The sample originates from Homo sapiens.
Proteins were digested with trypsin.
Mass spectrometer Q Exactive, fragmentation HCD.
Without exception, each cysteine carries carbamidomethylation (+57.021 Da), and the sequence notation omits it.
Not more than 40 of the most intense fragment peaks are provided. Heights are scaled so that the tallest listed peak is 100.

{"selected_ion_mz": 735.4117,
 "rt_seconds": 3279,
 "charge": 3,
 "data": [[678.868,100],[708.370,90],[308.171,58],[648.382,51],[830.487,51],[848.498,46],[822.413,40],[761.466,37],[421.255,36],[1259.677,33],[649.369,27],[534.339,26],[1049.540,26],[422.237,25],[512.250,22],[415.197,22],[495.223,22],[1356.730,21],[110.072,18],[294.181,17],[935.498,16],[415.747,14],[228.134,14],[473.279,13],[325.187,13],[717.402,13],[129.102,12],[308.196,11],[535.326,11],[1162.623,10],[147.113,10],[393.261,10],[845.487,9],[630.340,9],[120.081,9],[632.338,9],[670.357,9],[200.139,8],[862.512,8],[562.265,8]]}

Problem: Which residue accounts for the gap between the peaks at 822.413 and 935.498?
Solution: That is a gap of 113.085, so it matches leucine or isoleucine (L/I) (residue mass 113.084).

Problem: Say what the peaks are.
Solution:
147.11 y1 +K
294.18 y2 +F
512.25 y3 +W[Dioxidation]
708.37 y5 +PV
822.41 y6 +N
935.50 y7 +L
1049.54 y8 +N
1162.62 y9 +L
1259.68 y10 +P
630.34 y10²⁺
1356.73 y11 +P
678.87 y11²⁺
308.17 b3 +VAH
421.26 b4 +I
534.34 b5 +L
648.38 b6 +N
761.47 b7 +I
848.50 b8 +S
473.28 b9²⁺ +P
129.10 y1-H2O
495.22 y3-NH3
670.36 y11-NH3²⁺
830.49 b8-H2O
415.75 b8-H2O²⁺
393.26 a4
200.14 internal LN-CO
228.13 internal LN
308.20 internal PPL
325.19 internal PLN
415.20 internal PVW[Dioxidation]
422.24 internal PPLN
535.33 internal PPLNL
562.27 internal PVW[Dioxidation]F
649.37 internal PPLNLN
110.07 immonium H
120.08 immonium F

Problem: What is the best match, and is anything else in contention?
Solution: VAHILNISPPLNLNPVW[Dioxidation]FK
Confidence in the match: 90%
Also possible: n/a

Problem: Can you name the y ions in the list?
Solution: y1, y2, y3, y5, y6, y7, y8, y9, y10 and y11.

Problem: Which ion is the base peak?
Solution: You are looking at y11²⁺ at m/z 678.868, which corresponds to the last 11 residues (PPLNLNPVWFK), charge 2+.